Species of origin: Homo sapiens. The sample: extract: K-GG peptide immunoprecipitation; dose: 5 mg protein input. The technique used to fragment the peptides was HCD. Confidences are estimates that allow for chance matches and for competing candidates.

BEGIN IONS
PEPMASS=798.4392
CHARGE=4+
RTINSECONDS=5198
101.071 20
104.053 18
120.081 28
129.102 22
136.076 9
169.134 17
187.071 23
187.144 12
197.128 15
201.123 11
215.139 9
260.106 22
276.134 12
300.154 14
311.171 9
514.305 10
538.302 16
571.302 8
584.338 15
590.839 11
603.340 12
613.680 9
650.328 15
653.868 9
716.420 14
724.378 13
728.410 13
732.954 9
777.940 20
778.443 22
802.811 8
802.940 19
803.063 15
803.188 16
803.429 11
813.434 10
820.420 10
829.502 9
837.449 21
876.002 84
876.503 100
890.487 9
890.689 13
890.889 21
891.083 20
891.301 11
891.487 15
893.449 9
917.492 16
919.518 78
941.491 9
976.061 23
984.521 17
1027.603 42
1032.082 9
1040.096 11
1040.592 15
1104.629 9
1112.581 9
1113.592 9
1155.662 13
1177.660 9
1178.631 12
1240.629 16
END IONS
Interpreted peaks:
101.071 → immonium Q
120.081 → immonium F
187.071 → b2
300.154 → b3
311.171 → int(PVN)
584.338 → y15(3+)
728.410 → y12(2+)
777.940 → y13(2+)
778.443 → y13(2+) 13C
820.420 → b8-17
837.449 → b8
876.002 → y15(2+)
876.503 → y15(2+) 13C
919.518 → y16(2+)
976.061 → y17(2+)
984.521 → b9
1040.096 → y18(2+)
1040.592 → y18(2+) 13C
1112.581 → b10
1113.592 → b10 13C
1155.662 → y9
1177.660 → y20(2+)
1240.629 → b11
Rank 1: EGLPVNNIFQQISPVVGDKQ(+0.98)PTILKWRI
Probability correct: 0.90
Modifications: deamidation on Q20
Precursor mass error: -8.6 ppm
Backbone bonds with an ion: 11 of 27
Species: Homo sapiens
Stretches of unproven order: E1-G2, P4-I8, P14-V15, G17-K19, Q20-I28